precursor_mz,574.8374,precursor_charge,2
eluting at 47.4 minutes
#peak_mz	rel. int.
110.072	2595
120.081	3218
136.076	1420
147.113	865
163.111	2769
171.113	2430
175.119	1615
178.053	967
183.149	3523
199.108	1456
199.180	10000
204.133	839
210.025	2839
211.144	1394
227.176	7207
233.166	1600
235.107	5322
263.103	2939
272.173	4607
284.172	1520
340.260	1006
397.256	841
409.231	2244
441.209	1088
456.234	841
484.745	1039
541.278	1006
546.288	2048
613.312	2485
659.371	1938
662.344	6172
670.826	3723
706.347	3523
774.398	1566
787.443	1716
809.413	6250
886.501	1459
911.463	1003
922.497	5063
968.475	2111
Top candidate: LIIFSGGTGVGK (90%)
Modifications: none
Elemental formula: C53H89N13O15
Mass error: +0.1 ppm
Backbone bonds with an ion: 5 of 11
Peak annotations:
147.113,y1+
204.133,y2+
662.344,y8+
809.413,y9+
922.497,y10+
227.176,b2+
340.260,b3+
199.180,a2+
120.081,immonium F

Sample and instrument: The protease here was trypsin. MS/MS on Q Exactive, fragmentation by HCD.